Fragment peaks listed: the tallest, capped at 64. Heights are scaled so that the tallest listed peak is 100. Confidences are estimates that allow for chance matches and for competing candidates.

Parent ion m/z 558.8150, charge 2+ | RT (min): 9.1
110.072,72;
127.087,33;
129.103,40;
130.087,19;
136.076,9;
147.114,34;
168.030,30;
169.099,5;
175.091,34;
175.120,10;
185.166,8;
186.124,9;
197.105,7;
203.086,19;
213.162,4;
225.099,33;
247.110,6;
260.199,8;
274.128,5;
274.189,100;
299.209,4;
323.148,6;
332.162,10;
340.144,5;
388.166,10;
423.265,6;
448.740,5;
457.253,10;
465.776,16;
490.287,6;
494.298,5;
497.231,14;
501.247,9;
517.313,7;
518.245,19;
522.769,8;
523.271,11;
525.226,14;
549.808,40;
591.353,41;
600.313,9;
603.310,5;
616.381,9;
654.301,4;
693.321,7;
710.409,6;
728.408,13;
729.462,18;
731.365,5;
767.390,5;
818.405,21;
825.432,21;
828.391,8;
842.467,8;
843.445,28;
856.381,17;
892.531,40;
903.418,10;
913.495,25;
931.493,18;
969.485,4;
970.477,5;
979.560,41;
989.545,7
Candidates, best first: {"HSYLVKDVR": "very high, 99%"}
PTMs: none; Chemical formula: C50H81N15O14; Share of listed intensity explained: 47%; Source protein: Acetolactate synthase (DEACI_2331, A0A8S0WP40); Protein positions: 141-149; Protein's organism: Acididesulfobacillus acetoxydans
Interpreted peaks: 274.189 y2, 110.072 H immonium, 979.560 y8, 892.531 y7, 549.808 p-18^2, 225.099 b2, 843.445 b7, 825.432 b7-18, 729.462 y6, 728.408 b6, 388.166 b3, 175.120 y1, 600.313 b5, 136.076 Y immonium, 501.247 b4, 616.381 y5, 185.166 int LV-28, 197.105 a2, 517.313 y4, 490.287 y8^2, 710.409 b6-18, 213.162 int LV
Probably co-isolated: AMANHPAYLK [z=2] - 147.114 y1, 203.086 b2, 260.199 y2, 423.265 y3, 494.298 y4, 525.226 b5, 591.353 y5, 693.321 b7, 856.381 b8, 913.495 y8

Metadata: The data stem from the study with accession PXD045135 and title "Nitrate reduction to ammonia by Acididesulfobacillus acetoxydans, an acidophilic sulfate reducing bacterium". The material is from Acididesulfobacillus acetoxydans. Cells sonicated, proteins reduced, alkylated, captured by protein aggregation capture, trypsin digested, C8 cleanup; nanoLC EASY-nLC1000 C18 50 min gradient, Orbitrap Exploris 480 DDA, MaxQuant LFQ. Experimental condition: strain: DSM 29876; material: cells; medium: anoxic basal medium with glycerol and yeast extract; time: mid-exponential phase; treatment: sulfate as electron acceptor (20 mM sulfate). The enzyme used for digestion was trypsin. Mass spectrometer: Orbitrap Exploris 480. Fragmentation method: HCD.